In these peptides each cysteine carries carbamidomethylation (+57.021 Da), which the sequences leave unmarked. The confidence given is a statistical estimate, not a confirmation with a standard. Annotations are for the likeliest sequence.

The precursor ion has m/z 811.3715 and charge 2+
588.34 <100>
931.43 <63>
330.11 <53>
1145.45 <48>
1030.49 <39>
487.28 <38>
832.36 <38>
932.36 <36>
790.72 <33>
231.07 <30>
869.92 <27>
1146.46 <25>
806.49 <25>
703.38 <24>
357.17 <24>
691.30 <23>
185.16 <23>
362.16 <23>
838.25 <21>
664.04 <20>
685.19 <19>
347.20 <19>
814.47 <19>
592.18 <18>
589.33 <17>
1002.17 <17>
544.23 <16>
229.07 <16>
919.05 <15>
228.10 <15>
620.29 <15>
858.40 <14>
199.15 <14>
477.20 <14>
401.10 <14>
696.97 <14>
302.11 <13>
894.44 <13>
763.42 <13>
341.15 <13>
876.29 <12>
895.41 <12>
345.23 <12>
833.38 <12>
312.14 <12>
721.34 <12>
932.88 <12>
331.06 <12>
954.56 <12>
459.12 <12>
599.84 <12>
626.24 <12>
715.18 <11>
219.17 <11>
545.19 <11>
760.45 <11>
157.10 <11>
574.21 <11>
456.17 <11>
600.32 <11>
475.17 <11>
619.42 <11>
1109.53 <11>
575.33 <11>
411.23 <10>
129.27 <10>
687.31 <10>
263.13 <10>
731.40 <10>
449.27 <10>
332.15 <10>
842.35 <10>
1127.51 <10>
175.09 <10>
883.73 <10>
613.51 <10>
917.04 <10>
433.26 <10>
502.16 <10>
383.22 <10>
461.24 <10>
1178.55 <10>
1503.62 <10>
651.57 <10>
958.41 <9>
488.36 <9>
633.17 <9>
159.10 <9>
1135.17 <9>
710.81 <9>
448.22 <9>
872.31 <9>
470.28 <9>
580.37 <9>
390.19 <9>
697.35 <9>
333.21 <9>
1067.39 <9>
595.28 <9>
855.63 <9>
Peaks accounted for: 175.09 -> y1 +R; 390.19 -> y3 +TN; 487.28 -> y4 +P; 588.34 -> y5 +T; 703.38 -> y6 +D; 832.36 -> y7 +E; 931.43 -> y8 +V; 1030.49 -> y9 +V; 1145.45 -> y10 +D; 231.07 -> b2 +DD; 330.11 -> b3 +V; 477.20 -> b4 +F; 592.18 -> b5 +D; 691.30 -> b6 +V; 157.10 -> y1-18; 1127.51 -> y10-18; 312.14 -> b3-18; 459.12 -> b4-18; 574.21 -> b5-18; 302.11 -> a3; 449.27 -> a4; 488.36 -> y4 iso1; 589.33 -> y5 iso1; 833.38 -> y7 iso1; 932.36 -> y8 iso1; 1146.46 -> y10 iso1
Likeliest peptide: DDVFDVVEDTPTNR - 0.99
PTMs: none
Theoretical neutral mass: 1620.7267 Da
Precursor mass error: +1.0 ppm
Matched intensity: 42%
Bond coverage: 11 of 13
Source protein: DUF4336 domain-containing protein (Tery_4748, Q10VM0)
Observed mass: 1620.728 Da
Stretches of unproven order: T12-N13

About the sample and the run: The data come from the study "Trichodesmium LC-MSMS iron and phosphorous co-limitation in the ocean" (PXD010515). Origin (species): Trichodesmium erythraeum IMS101. Conditions of this sample: strain: IMS101. The peptides come from proteins digested with trypsin. Data acquired on Orbitrap Fusion. Expect fragment mass errors of up to 0.5 m/z.